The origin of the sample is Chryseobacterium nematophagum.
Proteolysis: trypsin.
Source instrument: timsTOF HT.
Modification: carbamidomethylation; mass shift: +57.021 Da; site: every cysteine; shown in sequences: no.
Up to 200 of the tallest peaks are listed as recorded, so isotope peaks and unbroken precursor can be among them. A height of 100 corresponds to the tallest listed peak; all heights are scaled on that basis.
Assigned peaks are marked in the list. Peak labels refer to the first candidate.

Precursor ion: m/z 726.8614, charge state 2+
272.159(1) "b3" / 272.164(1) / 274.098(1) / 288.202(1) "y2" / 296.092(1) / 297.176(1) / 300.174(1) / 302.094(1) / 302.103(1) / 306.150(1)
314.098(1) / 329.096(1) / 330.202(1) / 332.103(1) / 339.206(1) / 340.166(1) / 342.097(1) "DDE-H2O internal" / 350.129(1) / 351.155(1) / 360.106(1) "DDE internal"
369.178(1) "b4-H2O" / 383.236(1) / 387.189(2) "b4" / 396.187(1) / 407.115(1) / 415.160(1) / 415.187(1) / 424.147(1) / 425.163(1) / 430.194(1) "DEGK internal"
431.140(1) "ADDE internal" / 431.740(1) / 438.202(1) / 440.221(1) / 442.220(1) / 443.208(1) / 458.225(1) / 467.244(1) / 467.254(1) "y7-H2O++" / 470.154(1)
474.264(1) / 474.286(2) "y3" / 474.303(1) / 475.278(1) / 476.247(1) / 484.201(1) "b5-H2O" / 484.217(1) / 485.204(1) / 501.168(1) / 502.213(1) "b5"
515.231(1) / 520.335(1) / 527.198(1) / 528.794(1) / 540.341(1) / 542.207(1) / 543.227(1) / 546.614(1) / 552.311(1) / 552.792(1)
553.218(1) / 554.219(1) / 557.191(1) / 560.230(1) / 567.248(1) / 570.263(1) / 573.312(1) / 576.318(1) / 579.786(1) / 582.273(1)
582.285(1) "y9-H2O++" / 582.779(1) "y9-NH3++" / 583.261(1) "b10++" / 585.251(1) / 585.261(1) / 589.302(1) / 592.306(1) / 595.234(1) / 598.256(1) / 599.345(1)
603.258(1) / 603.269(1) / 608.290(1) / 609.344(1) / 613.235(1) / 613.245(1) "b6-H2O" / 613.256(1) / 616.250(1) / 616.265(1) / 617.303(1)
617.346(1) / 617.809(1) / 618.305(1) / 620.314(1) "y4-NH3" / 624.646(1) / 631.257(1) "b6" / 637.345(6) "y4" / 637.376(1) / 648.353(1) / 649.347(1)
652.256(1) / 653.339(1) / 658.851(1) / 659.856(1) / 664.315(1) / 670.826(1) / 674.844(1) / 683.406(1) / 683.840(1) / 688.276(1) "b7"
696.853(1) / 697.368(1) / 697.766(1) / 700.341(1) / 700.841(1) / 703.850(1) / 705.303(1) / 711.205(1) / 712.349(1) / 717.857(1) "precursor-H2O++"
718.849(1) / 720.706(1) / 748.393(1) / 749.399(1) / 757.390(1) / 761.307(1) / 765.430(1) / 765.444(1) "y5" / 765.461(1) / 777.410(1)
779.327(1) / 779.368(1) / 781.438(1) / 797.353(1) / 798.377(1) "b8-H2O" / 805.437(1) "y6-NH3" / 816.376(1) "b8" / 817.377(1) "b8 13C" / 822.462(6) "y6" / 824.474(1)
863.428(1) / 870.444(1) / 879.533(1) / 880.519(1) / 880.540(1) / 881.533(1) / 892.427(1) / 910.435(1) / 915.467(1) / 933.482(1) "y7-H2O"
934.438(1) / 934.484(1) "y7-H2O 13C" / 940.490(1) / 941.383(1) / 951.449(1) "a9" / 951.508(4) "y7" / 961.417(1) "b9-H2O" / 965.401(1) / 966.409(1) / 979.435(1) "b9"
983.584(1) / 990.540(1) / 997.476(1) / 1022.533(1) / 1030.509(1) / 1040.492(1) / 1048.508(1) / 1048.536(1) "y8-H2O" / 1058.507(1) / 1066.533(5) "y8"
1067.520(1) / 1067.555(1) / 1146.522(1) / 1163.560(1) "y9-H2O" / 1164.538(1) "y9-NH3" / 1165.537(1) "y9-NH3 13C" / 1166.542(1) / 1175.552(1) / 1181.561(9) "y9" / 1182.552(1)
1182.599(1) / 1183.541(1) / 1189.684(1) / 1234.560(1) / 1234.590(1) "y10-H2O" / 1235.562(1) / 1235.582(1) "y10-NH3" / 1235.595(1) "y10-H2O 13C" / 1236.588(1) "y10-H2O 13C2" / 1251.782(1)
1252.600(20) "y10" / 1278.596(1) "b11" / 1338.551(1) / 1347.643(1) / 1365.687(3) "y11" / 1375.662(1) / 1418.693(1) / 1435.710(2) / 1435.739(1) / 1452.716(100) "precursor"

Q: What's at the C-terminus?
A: The residue is arginine (R).

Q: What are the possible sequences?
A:
- SLADDEGKYWLR: confident

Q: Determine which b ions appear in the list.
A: b3, b4, b5, b6, b7, b8, b9, b10 and b11.

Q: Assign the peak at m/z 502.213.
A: The peak at m/z 502.213 is b5: the first 5 residues (SLADD), charge 1+.